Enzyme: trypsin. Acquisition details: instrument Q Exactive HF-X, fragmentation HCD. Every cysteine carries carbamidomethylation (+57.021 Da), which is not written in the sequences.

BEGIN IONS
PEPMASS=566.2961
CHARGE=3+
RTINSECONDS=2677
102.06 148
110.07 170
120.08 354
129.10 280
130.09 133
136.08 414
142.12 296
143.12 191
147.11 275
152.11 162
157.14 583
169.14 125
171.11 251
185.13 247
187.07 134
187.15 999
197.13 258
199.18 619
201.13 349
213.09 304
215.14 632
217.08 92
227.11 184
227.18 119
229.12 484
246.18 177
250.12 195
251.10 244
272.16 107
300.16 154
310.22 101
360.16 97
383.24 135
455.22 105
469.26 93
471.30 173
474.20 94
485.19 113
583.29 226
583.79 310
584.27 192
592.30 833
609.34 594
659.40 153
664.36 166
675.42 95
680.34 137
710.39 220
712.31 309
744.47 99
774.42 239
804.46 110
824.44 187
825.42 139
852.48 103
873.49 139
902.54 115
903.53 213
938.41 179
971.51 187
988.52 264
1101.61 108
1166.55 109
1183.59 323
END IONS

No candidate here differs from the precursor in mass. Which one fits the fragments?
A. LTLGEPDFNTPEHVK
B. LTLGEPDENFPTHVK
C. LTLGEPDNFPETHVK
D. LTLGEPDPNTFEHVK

A
b and y ions matched: 10 for A, 7 for B, 8 for C and 7 for D.

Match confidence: 0.99
Fragment annotation:
Imm-E	102.06
Imm-H	110.07
Imm-F	120.08
y(1)-H2O	129.10
y(1)-NH3	130.09
int. LG-CO	143.12
y(1)	147.11
int. LG	171.11
int. GE	187.07
a(2)	187.15
b(2)-H2O	197.13
int. PD	213.09
b(2)	215.14
int. EP	227.11
y(2)	246.18
int. TLG	272.16
int. LGE	300.16
b(3)-H2O	310.22
int. PDF	360.16
y(3)	383.24
int. PDFN	474.20
y(10)-H2O²⁺	583.29
y(10)-NH3²⁺	583.79
y(10)²⁺	592.30
y(5)	609.34
y(6)	710.39
y(7)	824.44
y(8)	971.51
y(10)	1183.59